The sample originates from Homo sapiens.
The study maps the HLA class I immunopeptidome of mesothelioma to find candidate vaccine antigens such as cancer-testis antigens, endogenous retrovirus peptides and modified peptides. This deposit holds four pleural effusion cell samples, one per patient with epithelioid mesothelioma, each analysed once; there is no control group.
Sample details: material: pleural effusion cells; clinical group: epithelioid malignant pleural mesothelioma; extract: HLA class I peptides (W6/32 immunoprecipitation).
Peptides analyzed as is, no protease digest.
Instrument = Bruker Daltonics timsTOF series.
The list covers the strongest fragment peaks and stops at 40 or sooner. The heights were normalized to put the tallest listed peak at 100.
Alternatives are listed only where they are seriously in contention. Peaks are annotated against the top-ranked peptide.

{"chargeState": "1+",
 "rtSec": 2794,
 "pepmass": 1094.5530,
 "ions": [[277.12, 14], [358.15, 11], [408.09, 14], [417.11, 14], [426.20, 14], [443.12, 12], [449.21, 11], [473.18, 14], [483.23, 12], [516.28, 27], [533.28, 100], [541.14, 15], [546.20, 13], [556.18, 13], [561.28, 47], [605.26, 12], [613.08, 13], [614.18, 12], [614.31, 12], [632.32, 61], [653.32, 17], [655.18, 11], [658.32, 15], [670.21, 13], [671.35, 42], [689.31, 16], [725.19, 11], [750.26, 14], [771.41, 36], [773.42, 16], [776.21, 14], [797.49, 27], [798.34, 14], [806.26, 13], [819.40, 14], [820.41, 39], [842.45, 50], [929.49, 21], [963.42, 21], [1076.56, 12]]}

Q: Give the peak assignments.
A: 671.35: y6; 561.28: b4; 658.32: b5 +P; 771.41: b6 +I; 842.45: b7 +A; 929.49: b8 +S; 516.28: y5-H2O; 653.32: y6-H2O; 533.28: a4; 1076.56: p-H2O

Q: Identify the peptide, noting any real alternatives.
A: YLFHPIASF [almost certain, 99%]

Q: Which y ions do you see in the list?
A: y6.

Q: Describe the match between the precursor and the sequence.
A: Calculated m/z 1094.5669 implies an error of -12.7 ppm.